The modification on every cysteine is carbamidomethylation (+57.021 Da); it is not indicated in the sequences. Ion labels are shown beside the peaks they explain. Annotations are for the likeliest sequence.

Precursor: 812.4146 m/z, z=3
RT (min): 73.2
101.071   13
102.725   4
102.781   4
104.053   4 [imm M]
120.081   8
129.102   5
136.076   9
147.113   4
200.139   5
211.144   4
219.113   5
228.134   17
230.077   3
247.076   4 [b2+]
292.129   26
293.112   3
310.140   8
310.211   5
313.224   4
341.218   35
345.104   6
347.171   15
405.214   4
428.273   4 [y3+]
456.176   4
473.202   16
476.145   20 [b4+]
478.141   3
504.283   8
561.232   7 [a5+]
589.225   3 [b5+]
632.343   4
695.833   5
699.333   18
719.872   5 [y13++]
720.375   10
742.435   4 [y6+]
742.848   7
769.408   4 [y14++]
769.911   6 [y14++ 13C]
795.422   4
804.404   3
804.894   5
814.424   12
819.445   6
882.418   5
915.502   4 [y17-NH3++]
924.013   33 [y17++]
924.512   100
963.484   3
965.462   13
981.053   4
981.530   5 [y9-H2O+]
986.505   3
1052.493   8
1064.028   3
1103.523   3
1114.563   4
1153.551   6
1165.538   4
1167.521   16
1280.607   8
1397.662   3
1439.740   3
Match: MDNDIPLVVPEVNAADAKDRPR [90%]
Mods: none; Error: -2.3 ppm; Share of listed intensity explained: 18%; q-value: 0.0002; Source protein: Aspartate-semialdehyde dehydrogenase (asd, A0A139KUL1); Protein positions: 99-120; Protein's organism: Bacteroides intestinalis

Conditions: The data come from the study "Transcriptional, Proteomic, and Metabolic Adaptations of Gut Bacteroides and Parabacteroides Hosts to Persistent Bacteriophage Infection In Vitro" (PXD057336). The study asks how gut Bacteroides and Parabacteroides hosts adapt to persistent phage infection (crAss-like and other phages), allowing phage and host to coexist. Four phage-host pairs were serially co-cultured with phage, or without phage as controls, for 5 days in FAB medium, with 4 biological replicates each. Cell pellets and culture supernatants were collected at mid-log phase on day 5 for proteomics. Protease used: trypsin. The fragmentation method was HCD, and the measurements were made on Orbitrap Exploris 480.